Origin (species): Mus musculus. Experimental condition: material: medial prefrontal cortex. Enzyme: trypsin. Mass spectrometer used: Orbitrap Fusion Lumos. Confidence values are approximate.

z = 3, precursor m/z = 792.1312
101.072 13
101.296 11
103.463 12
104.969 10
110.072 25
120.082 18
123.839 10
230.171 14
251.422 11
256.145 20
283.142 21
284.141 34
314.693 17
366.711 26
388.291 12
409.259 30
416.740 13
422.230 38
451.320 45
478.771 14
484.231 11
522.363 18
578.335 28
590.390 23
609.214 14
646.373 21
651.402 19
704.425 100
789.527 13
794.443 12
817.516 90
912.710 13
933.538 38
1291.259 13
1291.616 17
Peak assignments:
imm. Q 101.072
int. PW-28 256.145
int. PGQ 283.142
int. PW 284.141
y1 451.320
y2 522.363
b3 590.390
y3 651.402
b4 704.425
b5 817.516
y6 933.538
Candidate: (+304.21)-TLANLPWIVEPGQEAK(+304.21)
Confidence: 90%
Modifications: a TMTpro tag on the N-terminus and a TMTpro tag on K16; Precursor mass error: +6.9 ppm; Intensity explained: 51%; Backbone bonds with an ion: 7 of 15; Source protein: Ankyrin repeat and sterile alpha motif domain-containing protein 1B (Anks1b, Q8BIZ1); Organism: Mus musculus; Order not fixed by the main ion series: T1-A3, P6-E10, P11-Q13